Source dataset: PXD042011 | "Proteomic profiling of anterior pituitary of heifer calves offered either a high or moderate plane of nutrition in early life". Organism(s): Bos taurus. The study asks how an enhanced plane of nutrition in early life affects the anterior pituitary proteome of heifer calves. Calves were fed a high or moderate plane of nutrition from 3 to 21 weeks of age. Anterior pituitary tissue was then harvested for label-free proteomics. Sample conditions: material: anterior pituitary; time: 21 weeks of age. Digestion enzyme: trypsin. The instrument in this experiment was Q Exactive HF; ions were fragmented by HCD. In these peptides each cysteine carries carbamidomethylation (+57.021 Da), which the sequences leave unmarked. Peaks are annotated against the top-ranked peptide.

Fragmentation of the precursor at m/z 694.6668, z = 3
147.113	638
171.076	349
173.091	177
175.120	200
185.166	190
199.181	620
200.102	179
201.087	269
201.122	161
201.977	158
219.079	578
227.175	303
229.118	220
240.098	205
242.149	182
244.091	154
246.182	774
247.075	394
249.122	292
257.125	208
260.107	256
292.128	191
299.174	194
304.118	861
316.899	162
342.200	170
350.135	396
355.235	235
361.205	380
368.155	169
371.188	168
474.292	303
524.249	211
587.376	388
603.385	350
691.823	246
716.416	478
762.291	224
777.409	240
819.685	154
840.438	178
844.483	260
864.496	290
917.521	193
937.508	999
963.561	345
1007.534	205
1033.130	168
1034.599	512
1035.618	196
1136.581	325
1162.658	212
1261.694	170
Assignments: 147.113 [y1]; 219.079 [a2]; 246.182 [y2]; 247.075 [b2]; 342.200 [int LLD]; 361.205 [y3]; 474.292 [y4]; 587.376 [y5]; 716.416 [y6]; 762.291 [b6]; 844.483 [y7]; 1007.534 [y8]; 1136.581 [y9]
ID: DMMQQQLAEYQELLDVK (firm, 99%)
Precursor mass error: -1.1 ppm; Bonds covered: 11 of 16; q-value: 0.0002; Organism: Bos taurus